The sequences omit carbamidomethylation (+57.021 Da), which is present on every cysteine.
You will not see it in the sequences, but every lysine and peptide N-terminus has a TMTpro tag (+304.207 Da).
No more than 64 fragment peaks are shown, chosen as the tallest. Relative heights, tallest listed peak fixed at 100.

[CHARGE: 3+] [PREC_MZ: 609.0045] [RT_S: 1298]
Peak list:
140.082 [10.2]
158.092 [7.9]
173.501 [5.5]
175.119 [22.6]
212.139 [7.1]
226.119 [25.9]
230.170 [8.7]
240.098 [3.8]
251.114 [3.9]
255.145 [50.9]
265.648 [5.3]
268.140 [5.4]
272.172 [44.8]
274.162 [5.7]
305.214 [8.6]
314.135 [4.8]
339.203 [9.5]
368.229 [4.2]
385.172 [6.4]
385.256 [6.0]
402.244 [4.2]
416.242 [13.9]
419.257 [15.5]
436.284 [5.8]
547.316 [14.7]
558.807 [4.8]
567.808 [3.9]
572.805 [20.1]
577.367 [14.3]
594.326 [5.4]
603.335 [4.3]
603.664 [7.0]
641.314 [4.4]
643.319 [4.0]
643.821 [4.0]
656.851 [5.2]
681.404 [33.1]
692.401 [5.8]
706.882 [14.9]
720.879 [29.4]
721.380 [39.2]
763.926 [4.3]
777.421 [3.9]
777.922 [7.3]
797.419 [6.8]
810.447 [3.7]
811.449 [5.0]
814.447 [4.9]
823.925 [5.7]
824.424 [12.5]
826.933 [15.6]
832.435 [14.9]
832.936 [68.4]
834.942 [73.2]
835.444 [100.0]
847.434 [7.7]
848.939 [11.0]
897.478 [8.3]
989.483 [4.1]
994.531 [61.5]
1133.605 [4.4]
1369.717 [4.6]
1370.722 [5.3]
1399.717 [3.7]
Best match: NQQRPSEAPQIPR
Confidence: 99%
Calculated mass: 1823.9927 Da | Mass error: -0.6 ppm | Share of listed intensity explained: 47% | Bond coverage: 10 of 12 | Protein match: Ras and Rab interactor 1 (Rin1, P97680) | Protein positions: 192-204 | Protein's organism: Rattus norvegicus | Stretches of unproven order: Q3-R4, A8-P9
Marked peaks: 175.119 [y1]; 272.172 [y2]; 385.256 [y3]; 681.404 [y6]; 810.447 [y7]; 897.478 [y8]; 994.531 [y9]; 419.257 [b1]; 547.316 [b2]; 416.242 [b4^2]; 572.805 [b7^2]; 656.851 [b9^2]; 720.879 [b10^2]; 777.421 [b11^2]; 158.092 [y1-17]; 255.145 [y2-17]; 368.229 [y3-17]; 1133.605 [y10-17]; 814.447 [b4-17]; 603.335 [parent-17^3]; 314.135 [internal PSE]; 339.203 [internal PQI]; 385.172 [internal PSEA]; 305.214 [cleaved tag]; 603.664 [parent-17^3+i]; 721.380 [b10^2+i]; 777.922 [b11^2+i]

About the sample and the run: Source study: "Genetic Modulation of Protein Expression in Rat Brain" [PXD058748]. Sample species: Rattus norvegicus. Experimental condition: material: whole brain. The peptides come from proteins digested with trypsin. Setup: Orbitrap Fusion, HCD.